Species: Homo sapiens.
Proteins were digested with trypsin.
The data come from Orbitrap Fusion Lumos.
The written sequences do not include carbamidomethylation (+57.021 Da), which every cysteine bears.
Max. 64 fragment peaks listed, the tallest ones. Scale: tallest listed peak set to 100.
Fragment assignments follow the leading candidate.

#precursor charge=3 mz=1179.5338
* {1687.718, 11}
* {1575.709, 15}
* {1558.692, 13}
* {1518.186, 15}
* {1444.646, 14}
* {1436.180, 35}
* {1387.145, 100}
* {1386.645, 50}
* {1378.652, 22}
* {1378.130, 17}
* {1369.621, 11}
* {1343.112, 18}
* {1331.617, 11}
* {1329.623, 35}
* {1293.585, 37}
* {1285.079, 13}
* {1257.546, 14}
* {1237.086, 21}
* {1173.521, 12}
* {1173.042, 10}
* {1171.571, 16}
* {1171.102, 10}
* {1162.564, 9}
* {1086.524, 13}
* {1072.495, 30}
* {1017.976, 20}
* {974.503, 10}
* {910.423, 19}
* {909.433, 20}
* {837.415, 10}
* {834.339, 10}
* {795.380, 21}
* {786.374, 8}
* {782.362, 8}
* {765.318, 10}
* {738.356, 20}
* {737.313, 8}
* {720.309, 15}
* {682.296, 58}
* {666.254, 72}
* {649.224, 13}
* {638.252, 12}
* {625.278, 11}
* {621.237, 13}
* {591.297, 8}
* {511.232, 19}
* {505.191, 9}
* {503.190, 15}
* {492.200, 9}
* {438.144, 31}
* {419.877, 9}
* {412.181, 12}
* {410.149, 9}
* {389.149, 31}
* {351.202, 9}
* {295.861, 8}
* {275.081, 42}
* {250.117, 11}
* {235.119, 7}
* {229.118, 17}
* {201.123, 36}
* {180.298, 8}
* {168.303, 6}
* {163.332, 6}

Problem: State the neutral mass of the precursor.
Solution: 3535.580 Da, from (m/z − 1.00728) × 3.

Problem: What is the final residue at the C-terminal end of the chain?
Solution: Lysine, i.e. K.

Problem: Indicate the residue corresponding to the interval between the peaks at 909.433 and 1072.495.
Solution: Difference 163.062, in line with tyrosine (Y) (residue mass 163.063).

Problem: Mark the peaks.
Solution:
m/z 201.12: a2
m/z 229.12: b2
m/z 235.12: HP internal
m/z 275.08: CN internal
m/z 351.20: y3
m/z 389.15: b3
m/z 438.14: CNY internal
m/z 503.19: b4
m/z 511.23: y4
m/z 625.28: y5
m/z 649.22: b5-NH3
m/z 666.25: b5
m/z 682.30: y6
m/z 765.32: b6
m/z 795.38: y7
m/z 834.34: b7-H2O
m/z 909.43: y8
m/z 1017.98: y18²⁺
m/z 1072.50: y9
m/z 1171.57: y10
m/z 1173.52: prec-H2O³⁺
m/z 1285.08: y24-NH3²⁺
m/z 1293.59: y24²⁺
m/z 1329.62: y12
m/z 1343.11: y25²⁺
m/z 1378.13: y26-NH3²⁺
m/z 1386.65: y26²⁺
m/z 1387.15: y26²⁺ iso1
m/z 1436.18: y27²⁺
m/z 1444.65: y13
m/z 1558.69: y14
m/z 1687.72: y15

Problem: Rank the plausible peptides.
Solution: DLCNYVSVNGATAHPHIENDGTVYNIGNCFGK [0.99]

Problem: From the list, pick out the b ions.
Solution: b2, b3, b4, b5 and b6.

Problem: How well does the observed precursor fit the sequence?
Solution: The calculated m/z equals 1179.5368; accordingly, the error equals -2.5 ppm.